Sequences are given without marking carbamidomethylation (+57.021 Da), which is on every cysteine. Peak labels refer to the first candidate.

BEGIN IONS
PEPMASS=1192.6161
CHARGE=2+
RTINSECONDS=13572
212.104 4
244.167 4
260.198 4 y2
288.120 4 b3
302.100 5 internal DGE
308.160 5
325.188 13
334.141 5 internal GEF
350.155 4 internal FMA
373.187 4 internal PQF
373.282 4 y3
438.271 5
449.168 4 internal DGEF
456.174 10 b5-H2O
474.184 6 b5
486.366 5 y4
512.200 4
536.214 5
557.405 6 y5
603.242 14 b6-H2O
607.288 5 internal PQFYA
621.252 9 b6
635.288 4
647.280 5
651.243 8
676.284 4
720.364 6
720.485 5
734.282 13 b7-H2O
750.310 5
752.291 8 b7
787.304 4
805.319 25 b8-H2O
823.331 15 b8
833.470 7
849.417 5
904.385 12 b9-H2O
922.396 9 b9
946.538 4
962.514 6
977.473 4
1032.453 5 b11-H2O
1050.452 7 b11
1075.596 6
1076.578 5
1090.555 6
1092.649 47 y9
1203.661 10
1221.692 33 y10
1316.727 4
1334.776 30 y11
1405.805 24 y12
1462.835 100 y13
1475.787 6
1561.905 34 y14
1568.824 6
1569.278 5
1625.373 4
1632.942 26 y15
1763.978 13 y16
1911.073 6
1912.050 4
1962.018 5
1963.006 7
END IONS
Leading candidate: TADGEFMAVGAIEPQFYALLLK
Confidence in the match: 99%
Could also be: none close
Molecular formula: C111H170N24O32S
Theoretical neutral mass: 2383.2134 Da
Mass error: +1.8 ppm
Share of listed intensity explained: 73%
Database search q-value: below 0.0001
Taxon: Mus musculus
Measured neutral mass: 2383.218 Da

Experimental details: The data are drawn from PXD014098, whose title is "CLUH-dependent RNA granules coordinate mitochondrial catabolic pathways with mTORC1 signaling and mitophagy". Source organism: Mus musculus. Recorded for this sample: material: primary hepatocytes; genotype: liver-specific Cluh knockout. Cleaved with trypsin. Mass spectrometer Q Exactive, fragmentation HCD.